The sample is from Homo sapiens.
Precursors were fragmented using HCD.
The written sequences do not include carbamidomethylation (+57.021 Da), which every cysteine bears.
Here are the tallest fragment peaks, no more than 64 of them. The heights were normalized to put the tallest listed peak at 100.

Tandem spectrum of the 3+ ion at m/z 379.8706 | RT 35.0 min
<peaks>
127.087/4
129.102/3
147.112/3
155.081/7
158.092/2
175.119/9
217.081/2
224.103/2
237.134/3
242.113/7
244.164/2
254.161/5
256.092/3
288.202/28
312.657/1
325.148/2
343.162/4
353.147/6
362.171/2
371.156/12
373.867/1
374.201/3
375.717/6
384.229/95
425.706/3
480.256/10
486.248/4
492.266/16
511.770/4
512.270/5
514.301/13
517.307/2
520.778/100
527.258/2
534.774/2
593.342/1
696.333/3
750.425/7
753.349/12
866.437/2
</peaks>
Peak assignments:
  175.119 y1 +R
  288.202 y2 +L
  514.301 y4 +PE
  384.229 y6^2+ +PR
  492.266 y8^2+ +SE
  520.778 y9^2+ +G
  155.081 b2 +PG
  242.113 b3 +S
  371.156 b4 +E
  312.657 b6^2+ +PR
  425.706 b8^2+ +PE
  158.092 y1-NH3
  750.425 y6-NH3
  375.717 y6-NH3^2+
  511.770 y9-H2O^2+
  224.103 b3-H2O
  353.147 b4-H2O
  127.087 a2
  343.162 a4
  373.867 precursor-H2O^3+
  217.081 int SE
  254.161 int PR
  480.256 int EPRP
  593.342 int PRPEL
  512.270 y9-H2O^2+ M+1
Likeliest peptide: PGSEPRPELR 99%
PTMs: none; Mass error: -3.4 ppm; Intensity explained: 88%; Source protein: Acyl-coenzyme A thioesterase THEM4 (THEM4, Q5T1C6); Position in protein: 25-34